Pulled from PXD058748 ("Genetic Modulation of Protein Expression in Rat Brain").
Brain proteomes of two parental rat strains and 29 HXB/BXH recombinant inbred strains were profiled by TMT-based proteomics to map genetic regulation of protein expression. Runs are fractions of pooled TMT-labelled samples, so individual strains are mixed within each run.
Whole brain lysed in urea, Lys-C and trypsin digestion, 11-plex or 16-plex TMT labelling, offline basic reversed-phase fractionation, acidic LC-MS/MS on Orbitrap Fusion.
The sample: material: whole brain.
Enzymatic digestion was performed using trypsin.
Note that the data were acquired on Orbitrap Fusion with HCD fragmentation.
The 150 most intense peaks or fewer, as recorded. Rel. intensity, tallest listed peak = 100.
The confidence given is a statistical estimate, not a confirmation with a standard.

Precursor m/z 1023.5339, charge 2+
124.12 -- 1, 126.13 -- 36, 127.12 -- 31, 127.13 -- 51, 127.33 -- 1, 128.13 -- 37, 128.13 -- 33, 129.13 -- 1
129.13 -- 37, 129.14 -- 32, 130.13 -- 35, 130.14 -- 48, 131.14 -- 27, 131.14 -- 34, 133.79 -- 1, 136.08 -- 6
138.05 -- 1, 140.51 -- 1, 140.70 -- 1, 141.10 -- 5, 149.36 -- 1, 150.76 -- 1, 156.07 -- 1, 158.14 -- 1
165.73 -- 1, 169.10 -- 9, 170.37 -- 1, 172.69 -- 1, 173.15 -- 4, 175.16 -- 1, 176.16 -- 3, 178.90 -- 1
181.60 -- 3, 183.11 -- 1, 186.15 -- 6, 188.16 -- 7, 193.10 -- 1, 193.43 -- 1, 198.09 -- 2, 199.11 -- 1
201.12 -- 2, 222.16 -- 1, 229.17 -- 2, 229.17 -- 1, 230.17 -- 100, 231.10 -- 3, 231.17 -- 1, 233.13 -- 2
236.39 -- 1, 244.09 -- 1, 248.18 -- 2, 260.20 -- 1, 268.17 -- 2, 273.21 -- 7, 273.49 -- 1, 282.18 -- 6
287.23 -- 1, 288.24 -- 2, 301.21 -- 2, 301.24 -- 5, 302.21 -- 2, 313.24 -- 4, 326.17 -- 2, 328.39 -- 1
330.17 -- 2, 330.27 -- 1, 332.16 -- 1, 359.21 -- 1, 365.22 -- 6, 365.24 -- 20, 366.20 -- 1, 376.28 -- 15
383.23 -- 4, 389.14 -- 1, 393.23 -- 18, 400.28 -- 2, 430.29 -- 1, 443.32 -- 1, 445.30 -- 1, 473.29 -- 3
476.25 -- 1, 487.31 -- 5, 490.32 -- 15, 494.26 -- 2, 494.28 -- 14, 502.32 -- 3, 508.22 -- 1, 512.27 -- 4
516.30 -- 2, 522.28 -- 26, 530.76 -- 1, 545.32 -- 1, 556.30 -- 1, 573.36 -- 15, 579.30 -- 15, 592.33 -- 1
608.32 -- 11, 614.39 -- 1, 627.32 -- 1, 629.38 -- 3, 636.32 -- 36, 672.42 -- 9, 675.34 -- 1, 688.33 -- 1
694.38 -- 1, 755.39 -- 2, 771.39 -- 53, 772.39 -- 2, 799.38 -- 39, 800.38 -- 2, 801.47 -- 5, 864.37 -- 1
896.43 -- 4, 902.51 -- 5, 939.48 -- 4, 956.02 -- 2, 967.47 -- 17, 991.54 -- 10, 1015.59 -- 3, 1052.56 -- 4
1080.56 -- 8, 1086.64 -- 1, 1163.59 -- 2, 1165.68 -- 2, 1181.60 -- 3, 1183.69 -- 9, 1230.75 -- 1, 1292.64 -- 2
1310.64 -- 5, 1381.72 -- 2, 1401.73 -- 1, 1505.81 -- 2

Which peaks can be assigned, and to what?
126.13 tag reporter | 127.12 tag reporter | 127.13 tag reporter | 128.13 tag reporter | 128.13 tag reporter | 129.13 tag reporter | 129.13 tag reporter | 129.14 tag reporter | 130.13 tag reporter | 130.14 tag reporter | 131.14 tag reporter | 131.14 tag reporter | 136.08 Y immonium | 230.17 intact tag | 231.17 intact tag M+1 | 244.09 int. EGG | 282.18 int. PAL | 330.17 int. TEV | 332.16 int. YPA | 365.24 a1 | 376.28 y1 | 383.23 int. PALT | 393.23 b1 | 473.29 y2-NH3 | 490.32 y2 | 494.28 a2 | 512.27 int. PALTE | 522.28 b2 | 573.36 y3-CH4SO | 579.30 b3 | 608.32 a4 | 636.32 b4 | 672.42 y4-CH4SO | 771.39 a5 | 772.39 a5 M+1 | 799.38 b5 | 800.38 b5 M+1 | 801.47 y5-CH4SO | 896.43 b6 | 902.51 y6-CH4SO | 939.48 a7 | 967.47 b7 | 991.54 parent-CH4SO²⁺ | 1015.59 y7-CH4SO | 1052.56 a8 | 1080.56 b8 | 1086.64 y8-CH4SO | 1163.59 b9-H2O | 1181.60 b9 | 1183.69 y9-CH4SO | 1292.64 b10-H2O | 1310.64 b10

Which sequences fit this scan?
(+229.16)-YEGGYPALTEVM(+15.99)NK(+229.16), 99%

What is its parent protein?
Glioblastoma amplified sequence (Nipsnap2, Q5RK08), residues 125 to 138.

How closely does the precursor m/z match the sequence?
By calculation the m/z is 1023.5345, which means an error of -0.6 ppm.